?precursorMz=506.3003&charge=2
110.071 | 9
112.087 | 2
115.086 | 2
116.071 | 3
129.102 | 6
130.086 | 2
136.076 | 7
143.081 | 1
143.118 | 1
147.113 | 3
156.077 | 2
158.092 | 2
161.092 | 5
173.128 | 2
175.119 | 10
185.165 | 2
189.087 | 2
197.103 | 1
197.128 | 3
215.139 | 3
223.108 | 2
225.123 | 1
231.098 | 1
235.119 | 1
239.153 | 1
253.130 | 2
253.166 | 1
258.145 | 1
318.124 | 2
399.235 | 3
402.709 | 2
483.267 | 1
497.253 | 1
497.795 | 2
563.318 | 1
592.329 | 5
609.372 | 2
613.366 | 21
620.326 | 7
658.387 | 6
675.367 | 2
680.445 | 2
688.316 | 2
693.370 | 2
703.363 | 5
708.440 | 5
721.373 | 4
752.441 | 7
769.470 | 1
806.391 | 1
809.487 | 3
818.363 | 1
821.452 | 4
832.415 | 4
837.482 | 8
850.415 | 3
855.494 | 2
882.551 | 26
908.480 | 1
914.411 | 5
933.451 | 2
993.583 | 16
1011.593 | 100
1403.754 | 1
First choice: EIRPLVER
Reliability: 99%
Elemental formula: C44H78N14O13 | Calculated mass: 1010.5873 Da | Share of listed intensity explained: 57% | Backbone bonds with an ion: 6 of 7 | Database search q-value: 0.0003 | Residues whose order the peaks leave open: P4-L5
Ion assignments: 1011.593 prec, 882.551 y7, 613.366 y5, 175.119 y1, 837.482 b7, 752.441 y6-NH3, 708.440 b6, 809.487 a7, 215.139 a2, 399.235 b3, 680.445 a6, 609.372 b5, 158.092 y1-NH3, 112.087 imm(R-NH3), 769.470 y6, 225.123 b2-H2O

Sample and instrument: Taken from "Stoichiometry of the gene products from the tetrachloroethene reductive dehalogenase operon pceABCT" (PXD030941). Proteolysis was carried out with trypsin. Measurements were performed with Orbitrap Exploris 480 as the instrument.